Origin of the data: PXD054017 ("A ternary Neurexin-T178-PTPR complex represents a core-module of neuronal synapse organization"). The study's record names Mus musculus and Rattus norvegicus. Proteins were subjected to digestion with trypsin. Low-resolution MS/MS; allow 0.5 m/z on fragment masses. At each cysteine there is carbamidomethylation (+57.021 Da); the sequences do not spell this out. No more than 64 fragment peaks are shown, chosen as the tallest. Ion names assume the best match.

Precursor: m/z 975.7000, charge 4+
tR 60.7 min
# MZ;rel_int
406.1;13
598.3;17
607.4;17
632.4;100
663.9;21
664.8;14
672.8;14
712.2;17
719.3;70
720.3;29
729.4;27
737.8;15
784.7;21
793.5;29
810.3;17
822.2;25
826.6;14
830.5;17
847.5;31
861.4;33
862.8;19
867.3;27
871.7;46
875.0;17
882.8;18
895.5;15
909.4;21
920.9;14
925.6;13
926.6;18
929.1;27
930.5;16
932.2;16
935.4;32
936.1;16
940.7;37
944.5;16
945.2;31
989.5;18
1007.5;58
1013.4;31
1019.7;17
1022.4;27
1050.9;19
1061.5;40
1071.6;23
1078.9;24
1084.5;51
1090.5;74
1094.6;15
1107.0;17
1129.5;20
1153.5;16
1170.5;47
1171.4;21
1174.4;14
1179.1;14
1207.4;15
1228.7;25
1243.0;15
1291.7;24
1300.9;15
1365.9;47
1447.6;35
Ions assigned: [(406.1, "y3"), (632.4, "y5"), (719.3, "y6"), (847.5, "y7"), (1007.5, "y8"), (1170.5, "y9"), (1129.5, "y20++"), (672.8, "b12++"), (729.4, "b13++"), (793.5, "b14++"), (822.2, "b15++"), (871.7, "b16++"), (929.1, "b17++"), (1050.9, "b20++"), (1107.0, "b21++"), (1365.9, "b26++"), (1447.6, "b27++"), (1061.5, "b29+++"), (1090.5, "b30+++"), (1153.5, "y9-NH3"), (1022.4, "y18++ or b19++"), (720.3, "y6 M+1")]
Best hit: EQPRPHVSVNSLLQGVDAN(+0.98)GLQNGSMYCQSPECAR, possible, 60% or EQPRPHVSVNSLLQGVDANGLQN(+0.98)GSMYCQSPECAR, unlikely, 25%
Too few site-determining ions to place the modification firmly.
Taxon: Mus musculus
Neutral mass: 3898.771 Da